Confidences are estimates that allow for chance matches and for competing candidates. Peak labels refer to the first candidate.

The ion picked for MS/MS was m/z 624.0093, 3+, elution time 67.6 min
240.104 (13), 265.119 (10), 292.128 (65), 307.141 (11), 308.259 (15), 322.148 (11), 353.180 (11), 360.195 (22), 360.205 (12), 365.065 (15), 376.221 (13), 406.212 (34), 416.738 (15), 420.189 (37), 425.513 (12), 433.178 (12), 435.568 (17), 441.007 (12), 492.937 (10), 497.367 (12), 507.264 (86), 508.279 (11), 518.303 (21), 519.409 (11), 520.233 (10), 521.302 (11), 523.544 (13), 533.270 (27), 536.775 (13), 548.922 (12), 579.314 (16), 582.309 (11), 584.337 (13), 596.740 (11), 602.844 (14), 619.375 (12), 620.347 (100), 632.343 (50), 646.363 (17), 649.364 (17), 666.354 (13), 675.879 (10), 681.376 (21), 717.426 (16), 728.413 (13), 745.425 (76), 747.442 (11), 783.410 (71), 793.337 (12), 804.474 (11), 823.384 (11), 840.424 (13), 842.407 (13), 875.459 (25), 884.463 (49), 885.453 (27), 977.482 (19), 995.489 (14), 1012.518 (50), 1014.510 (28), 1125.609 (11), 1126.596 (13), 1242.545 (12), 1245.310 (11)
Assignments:
307.141  y_2
406.212  y_3
507.264  y_4
620.347  y_5
783.410  y_6
884.463  y_7
1012.518  y_8
1125.609  y_9
376.221  b_3
632.343  b_5
745.425  b_6
995.489  y_8-NH3
265.119  internal TY
292.128  internal YQ
420.189  internal YQQ
Interpretation: VIYQQIIQTYLTVC(cam)K
ID confidence: 0.99
Modifications: carbamidomethylation on C14; Formula: C86H140N20O24S; Monoisotopic mass: 1869.0070 Da; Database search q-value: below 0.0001; Protein match: Condensin-2 complex subunit G2 (NCAPG2, Q86XI2); Measured neutral mass: 1869.006 Da

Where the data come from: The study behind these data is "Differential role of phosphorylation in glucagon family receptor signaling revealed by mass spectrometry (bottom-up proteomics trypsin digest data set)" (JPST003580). Source organism: Homo sapiens. The sample: strain: FreeStyle 293-F; material: cells; treatment: glucagon (1-29); dose: 1 µM; time: 10 min. Digestion protease: trypsin.